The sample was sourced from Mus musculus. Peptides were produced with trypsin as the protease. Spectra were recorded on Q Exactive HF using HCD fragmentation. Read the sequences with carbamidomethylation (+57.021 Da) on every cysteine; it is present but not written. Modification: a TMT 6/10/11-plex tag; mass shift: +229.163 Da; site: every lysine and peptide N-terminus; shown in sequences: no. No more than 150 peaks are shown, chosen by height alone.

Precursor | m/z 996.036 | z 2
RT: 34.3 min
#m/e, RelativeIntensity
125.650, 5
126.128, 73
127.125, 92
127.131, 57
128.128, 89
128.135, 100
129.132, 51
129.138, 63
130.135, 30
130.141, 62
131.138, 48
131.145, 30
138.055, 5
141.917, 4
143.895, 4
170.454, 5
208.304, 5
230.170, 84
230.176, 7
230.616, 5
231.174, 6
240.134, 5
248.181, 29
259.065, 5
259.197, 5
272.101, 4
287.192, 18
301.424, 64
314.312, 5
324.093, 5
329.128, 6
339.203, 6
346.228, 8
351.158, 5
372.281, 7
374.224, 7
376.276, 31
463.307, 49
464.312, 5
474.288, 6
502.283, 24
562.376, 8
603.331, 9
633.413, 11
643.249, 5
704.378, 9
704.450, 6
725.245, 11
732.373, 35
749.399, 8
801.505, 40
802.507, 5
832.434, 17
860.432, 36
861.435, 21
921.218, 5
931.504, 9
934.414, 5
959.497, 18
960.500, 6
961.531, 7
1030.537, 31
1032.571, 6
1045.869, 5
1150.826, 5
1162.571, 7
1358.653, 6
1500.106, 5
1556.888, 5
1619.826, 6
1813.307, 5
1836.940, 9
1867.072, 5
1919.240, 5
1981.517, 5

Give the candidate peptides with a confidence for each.
GSQTEQVACPAAVSK
Confidence in the match: 99%

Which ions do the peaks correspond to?
126.13 reporter | 127.13 reporter | 127.13 reporter | 128.13 reporter | 128.14 reporter | 129.13 reporter | 129.14 reporter | 130.14 reporter | 130.14 reporter | 131.14 reporter | 131.15 reporter | 230.17 whole tag | 231.17 whole tag M+1 | 240.13 internal-PAA | 259.20 a1 | 287.19 b1 | 329.13 internal-ACP | 339.20 internal-PAAV | 346.23 a2 | 374.22 b2 | 376.28 y1 | 463.31 y2 | 464.31 y2 M+1 | 474.29 a3 | 502.28 b3 | 562.38 y3 | 603.33 b4 | 633.41 y4 | 704.38 a5 | 704.45 y5 | 732.37 b5 | 801.51 y6 | 802.51 y6 M+1 | 832.43 a6 | 860.43 b6 | 861.44 b6 M+1 | 931.50 a7 | 959.50 b7 | 960.50 b7 M+1 | 961.53 y7 | 1030.54 b8 | 1032.57 y8 | 1358.65 b11

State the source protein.
Centrosomal protein of 152 kDa (Cep152, A2AUM9), residues 825 to 839.

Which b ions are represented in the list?
b1, b2, b3, b4, b5, b6, b7, b8 and b11.